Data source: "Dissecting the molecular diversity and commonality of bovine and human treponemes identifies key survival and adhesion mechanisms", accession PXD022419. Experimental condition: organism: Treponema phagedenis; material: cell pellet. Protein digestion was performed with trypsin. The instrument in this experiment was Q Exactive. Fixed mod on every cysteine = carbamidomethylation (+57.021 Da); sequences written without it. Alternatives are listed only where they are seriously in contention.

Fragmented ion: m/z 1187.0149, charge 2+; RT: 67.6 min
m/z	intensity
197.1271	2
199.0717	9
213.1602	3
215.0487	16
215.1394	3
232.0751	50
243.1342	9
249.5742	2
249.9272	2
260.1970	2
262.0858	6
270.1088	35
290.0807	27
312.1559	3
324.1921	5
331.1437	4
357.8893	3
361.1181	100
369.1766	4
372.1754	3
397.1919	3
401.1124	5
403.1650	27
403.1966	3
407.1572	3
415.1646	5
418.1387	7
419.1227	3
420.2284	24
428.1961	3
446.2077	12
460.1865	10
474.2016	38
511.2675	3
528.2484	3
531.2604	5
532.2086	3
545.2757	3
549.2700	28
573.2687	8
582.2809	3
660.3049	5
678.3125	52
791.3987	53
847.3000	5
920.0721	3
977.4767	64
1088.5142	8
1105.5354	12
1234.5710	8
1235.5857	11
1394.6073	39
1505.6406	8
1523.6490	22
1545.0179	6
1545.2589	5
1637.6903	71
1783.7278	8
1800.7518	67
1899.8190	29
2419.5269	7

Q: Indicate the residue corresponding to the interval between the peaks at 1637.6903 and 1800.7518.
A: Spacing 163.0615 -> tyrosine (Y), residue mass 163.0633.

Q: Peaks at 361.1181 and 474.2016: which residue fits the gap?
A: Observed difference: 113.0835. Matching residue: leucine or isoleucine (L/I). Residue mass: 113.0841.

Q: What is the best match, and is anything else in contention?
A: ACEIVYNECEQWLEECLK
P(correct): 99%

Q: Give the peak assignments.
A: 260.1970 [y2] | 420.2284 [y3] | 549.2700 [y4] | 678.3125 [y5] | 791.3987 [y6] | 977.4767 [y7] | 1105.5354 [y8] | 1234.5710 [y9] | 1394.6073 [y10] | 1523.6490 [y11] | 1637.6903 [y12] | 1800.7518 [y13] | 1899.8190 [y14] | 232.0751 [b2] | 361.1181 [b3] | 474.2016 [b4] | 573.2687 [b5] | 403.1966 [y3-NH3] | 531.2604 [y4-H2O] | 660.3049 [y5-H2O] | 1088.5142 [y8-NH3] | 1505.6406 [y11-H2O] | 1783.7278 [y13-NH3] | 446.2077 [a4] | 545.2757 [a5] | 213.1602 [int. IV] | 215.1394 [int. EI-CO] | 243.1342 [int. EI] | 262.0858 [int. CE-CO] | 290.0807 [int. CE] | 372.1754 [int. LEE] | 401.1124 [int. ECE-H2O] | 403.1650 [int. CEI] | 407.1572 [int. YNE] | 418.1387 [int. CEQ] | 419.1227 [int. ECE] | 532.2086 [int. LEEC]